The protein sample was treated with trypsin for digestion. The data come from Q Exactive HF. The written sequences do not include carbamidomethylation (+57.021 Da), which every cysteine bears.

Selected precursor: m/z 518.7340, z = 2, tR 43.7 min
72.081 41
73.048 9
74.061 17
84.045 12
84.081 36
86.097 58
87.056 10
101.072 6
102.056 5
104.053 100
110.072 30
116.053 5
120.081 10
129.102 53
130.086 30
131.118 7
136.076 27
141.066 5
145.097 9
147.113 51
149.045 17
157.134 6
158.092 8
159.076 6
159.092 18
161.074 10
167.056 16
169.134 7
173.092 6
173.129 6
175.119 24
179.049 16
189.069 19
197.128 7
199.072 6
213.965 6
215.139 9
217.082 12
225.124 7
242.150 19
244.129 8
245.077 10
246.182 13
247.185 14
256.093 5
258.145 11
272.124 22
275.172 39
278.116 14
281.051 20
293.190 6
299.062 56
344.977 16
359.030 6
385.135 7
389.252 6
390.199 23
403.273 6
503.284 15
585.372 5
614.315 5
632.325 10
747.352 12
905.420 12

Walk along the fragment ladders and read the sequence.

Precursor record: m/z 518.7340 | charge 2+ | neutral mass 1035.453 Da.

y ladder (C-terminus first), start = water + proton (19.018):
y1 147.113: +128.095 = K
y 275.172: +128.059 = a gap that fits Q, or A + G (order open)
y 390.199: +115.027 = D
y 503.284: +113.085 = L/I
y 632.325: +129.041 = E
y 747.352: +115.027 = D
y 905.420: +158.068 = a gap that fits A + S, or G + T (order open)
Last y ion to MH+: 131.04 = M

Sequence with mass gaps: M[gap 158.068]DELD[gap 128.059]K. I and L are not distinguished.

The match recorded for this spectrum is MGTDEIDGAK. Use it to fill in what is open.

GT weighs 158.069, for the gap of 158.068.
GA weighs 128.059, for the gap of 128.059.
Whole peptide: calculated 1035.454 Da, measured 1035.453.

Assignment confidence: 99%
Peak annotations: immonium T 74.061, immonium E-H2O 84.045, immonium K-NH3 84.081, immonium L/I 86.097, immonium E 102.056, immonium M 104.053, y1-H2O 129.102, y1-NH3 130.086, y1 147.113, a2 161.074, b2 189.069, y3-NH3 258.145, y3 275.172, y4 390.199, y5 503.284, y6-H2O 614.315, y6 632.325, y7 747.352, y9 905.420